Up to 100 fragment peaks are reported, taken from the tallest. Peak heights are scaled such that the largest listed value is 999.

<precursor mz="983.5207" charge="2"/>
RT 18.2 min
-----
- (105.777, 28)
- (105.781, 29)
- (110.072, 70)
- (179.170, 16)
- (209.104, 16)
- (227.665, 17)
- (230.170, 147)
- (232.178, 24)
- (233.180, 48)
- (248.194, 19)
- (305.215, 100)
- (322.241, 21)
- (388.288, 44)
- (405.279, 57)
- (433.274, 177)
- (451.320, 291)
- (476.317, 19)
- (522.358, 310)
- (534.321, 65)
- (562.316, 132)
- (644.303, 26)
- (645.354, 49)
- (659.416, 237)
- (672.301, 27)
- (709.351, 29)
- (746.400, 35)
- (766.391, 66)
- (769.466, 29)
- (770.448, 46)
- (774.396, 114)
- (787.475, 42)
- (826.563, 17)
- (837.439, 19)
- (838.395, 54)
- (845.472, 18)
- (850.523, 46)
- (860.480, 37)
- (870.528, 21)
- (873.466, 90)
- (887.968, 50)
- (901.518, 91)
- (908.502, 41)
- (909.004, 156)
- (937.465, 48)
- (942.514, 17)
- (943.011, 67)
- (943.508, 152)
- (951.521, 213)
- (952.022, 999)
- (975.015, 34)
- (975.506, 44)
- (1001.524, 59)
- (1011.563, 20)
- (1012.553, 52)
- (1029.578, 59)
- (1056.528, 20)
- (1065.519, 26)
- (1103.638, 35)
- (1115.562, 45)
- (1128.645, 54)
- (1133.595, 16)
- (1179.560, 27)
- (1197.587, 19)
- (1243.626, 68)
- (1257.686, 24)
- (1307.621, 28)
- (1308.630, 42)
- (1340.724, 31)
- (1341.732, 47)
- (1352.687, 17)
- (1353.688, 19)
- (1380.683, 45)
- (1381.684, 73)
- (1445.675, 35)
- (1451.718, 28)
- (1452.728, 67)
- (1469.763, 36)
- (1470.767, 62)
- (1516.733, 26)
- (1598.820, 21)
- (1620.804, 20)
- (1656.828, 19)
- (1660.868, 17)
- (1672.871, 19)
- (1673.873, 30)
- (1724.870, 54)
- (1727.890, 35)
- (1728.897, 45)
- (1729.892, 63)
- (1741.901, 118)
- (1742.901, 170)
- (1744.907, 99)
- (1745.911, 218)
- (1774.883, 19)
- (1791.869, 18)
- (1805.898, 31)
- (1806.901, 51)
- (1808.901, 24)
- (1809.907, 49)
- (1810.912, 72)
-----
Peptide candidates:
1) [TMTpro]-QEM[Oxidation]EVQNQHAK[TMTpro] (firm, 99%)
Modifications: a TMTpro tag on the N-terminus, oxidation on M3 and a TMTpro tag on K11; Calculated monoisotopic mass: 1965.0235 Da; Matched intensity: 46%; Bond coverage: 10 of 10; From protein: Nibrin (NBN, O60934); Location: 725-735; Species: Homo sapiens; Neutral mass: 1965.027 Da; Order not shown by the fragments: none
Explained peaks:
- y_1, 451.320
- y_2, 522.358
- y_3, 659.416
- y_4, 787.475
- y_5, 901.518
- y_6, 1029.578
- y_7, 1128.645
- y_8, 1257.686
- b_1, 433.274
- b_2, 562.316
- b_3, 709.351
- b_4, 838.395
- b_5, 937.465
- b_6, 1065.519
- b_7, 1179.560
- b_8, 1307.621
- y_4-H2O, 769.466
- y_4-NH3, 770.448
- y_6-NH3, 1012.553
- y_9-CH4SO, 1340.724
- y_10-CH4SO, 1469.763
- y_10-NH3, 1516.733
- b_3-CH4SO, 645.354
- b_4-CH4SO, 774.396
- b_5-CH4SO, 873.466
- b_6-CH4SO, 1001.524
- b_7-CH4SO, 1115.562
- b_8-CH4SO, 1243.626
- b_9-CH4SO, 1380.683
- b_10-CH4SO, 1451.718
- a_1, 405.279
- a_2, 534.321
- precursor-CH4SO²⁺, 951.521
- precursor-NH3²⁺, 975.015
- immonium H, 110.072
- tag ion, 305.215
- b_8 isotope, 1308.630
- y_9-CH4SO isotope, 1341.732
- b_9-CH4SO isotope, 1381.684
- y_10-CH4SO isotope, 1470.767

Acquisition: Sample conditions: organism: Homo sapiens; influenza A virus; strain: A549; material: cells; fraction: F14. Digest: trypsin. Which fragmentation method? HCD.